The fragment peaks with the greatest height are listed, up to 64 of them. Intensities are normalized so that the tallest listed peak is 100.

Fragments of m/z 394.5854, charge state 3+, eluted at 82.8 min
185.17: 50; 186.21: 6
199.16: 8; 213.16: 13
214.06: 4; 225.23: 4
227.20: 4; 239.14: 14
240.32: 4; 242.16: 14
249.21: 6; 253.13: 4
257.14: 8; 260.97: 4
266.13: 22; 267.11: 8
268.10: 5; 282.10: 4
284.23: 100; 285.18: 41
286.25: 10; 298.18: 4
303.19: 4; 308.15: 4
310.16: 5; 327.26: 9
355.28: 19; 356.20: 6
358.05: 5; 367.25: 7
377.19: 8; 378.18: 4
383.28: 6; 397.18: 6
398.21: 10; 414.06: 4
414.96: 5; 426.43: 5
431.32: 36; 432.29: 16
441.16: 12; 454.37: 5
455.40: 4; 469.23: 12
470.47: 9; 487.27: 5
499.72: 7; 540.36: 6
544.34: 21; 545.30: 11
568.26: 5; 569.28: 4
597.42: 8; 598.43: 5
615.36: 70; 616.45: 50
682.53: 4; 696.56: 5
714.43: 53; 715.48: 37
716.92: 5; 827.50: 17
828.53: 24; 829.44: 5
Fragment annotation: y3 (431.32), y4 (544.34), y5 (615.36), y5²⁺ (308.15), y6 (714.43), y6³⁺ (239.14), y7 (827.50), b2 (185.17), b3 (242.16), b4 (355.28), y2-H2O (266.13), a4 (327.26), y2 or b6²⁺ (284.23), b4 iso1 (356.20)
Interpretation: AIGLLVAIFHK
Confidence: 99%
Alternative assignments: nothing close
Formula: C58H96N14O12
Precursor error: +1.0 ppm
Matched intensity: 49%
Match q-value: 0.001
Protein match: Protein S100-A6 (S100a6, P14069)
Residues: 8-18
Organism: Mus musculus
Cleavage: one end was not made by the enzyme
Order not fixed by the main ion series: A1-I2, F9-K11

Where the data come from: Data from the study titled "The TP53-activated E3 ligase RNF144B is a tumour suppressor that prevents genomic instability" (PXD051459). Biological source: Mus musculus. Conditions of this sample: material: oncogene-expressing (E1A, HRas G12V) mouse embryonic fibroblasts; genotype: Rnf144b knockdown (shRNA); medium: DMEM with 10% FBS. Protease for the digest: trypsin. Fragmentation was carried out by HCD, with Orbitrap Eclipse as the instrument. The fragment scans are low resolution (about ±0.5 m/z).